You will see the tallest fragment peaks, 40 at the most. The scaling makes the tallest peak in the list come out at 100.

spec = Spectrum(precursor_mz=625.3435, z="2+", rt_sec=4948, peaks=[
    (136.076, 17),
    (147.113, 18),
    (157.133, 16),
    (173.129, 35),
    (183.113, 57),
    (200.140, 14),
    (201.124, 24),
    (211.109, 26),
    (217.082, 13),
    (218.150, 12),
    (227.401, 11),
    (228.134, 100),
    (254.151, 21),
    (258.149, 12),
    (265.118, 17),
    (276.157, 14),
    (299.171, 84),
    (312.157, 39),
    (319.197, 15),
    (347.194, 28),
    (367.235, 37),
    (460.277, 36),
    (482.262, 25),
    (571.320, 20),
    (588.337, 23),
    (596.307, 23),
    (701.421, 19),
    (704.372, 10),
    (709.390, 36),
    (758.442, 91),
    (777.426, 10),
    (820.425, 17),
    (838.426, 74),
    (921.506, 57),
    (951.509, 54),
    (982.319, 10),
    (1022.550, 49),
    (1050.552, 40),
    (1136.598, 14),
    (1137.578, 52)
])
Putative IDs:
1. LNAIELNYTAK 0.99
Formula: C56H92N14O18 | Calculated mass: 1248.6714 Da | Cleavages seen: 10 of 10 | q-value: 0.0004 | Protein: Elongation factor 4 (lepA, Q04KB7) | Protein positions: 65-75 | Precursor neutral mass: 1248.672 Da
Labelled peaks: 136.076 is imm Y, 147.113 is y1, 200.140 is a2, 201.124 is y2-NH3, 211.109 is b2-NH3, 218.150 is y2, 228.134 is b2, 265.118 is int. YT, 299.171 is b3, 319.197 is y3, 482.262 is y4, 596.307 is y5, 709.390 is y6, 820.425 is y7-H2O, 838.426 is y7, 951.509 is y8, 1022.550 is y9, 1136.598 is y10
Likely co-fragmented peptide: LSEYGLQLAEK, charge 2, m/z 625.83; its peaks: 276.157 is y2, 347.194 is y3, 460.277 is y4, 588.337 is y5, 701.421 is y6, 758.442 is y7, 921.506 is y8, 1050.552 is y9, 1137.578 is y10

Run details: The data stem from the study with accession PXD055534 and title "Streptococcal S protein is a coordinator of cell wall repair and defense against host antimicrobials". The specimen is from Streptococcus pneumoniae D39. The study examines how the conserved streptococcal S protein (Ess) coordinates cell wall repair and modification in Streptococcus pneumoniae. Proteins interacting with the S protein were identified by GFP-Trap pull-down of a GFP-Ess fusion strain compared with a strain expressing GFP alone as a negative control, followed by LC-MS/MS. Peptides were generated by digestion with trypsin. Run on Orbitrap Exploris 480.